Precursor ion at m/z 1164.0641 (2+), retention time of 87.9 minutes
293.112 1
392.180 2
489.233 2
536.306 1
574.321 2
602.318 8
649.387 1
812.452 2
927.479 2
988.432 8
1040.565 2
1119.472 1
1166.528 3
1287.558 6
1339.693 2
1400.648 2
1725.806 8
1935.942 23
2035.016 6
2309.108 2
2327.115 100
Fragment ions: y8 at 988.432, y9 +M at 1119.472, y11 +PA at 1287.558, y12 +L at 1400.648, y15 +PLD at 1725.806, y17 +PI at 1935.942, y18 +V at 2035.016, b2 +YE at 293.112, b3 +V at 392.180, b4 +P at 489.233, b5 +I at 602.318, b7 +PL at 812.452, b8 +D at 927.479, b9 +L at 1040.565, b12 +PAM at 1339.693, a5 at 574.321, precursor at 2327.115, PIPLD internal at 536.306, PIPLDL internal at 649.387
Best match: YEVPIPLDLPAMPETEENNR - 90%
Mods: none; Elemental formula: C102H159N25O35S; Share of listed intensity explained: 97%; Bond coverage: 9 of 19; Neutral mass: 2326.114 Da; Order not shown by the fragments: Y1-E2, P6-L7, P10-A11, P13-R20

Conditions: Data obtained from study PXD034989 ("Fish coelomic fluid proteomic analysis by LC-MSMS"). The proteins underwent trypsin digestion. The instrument was timsTOF Pro.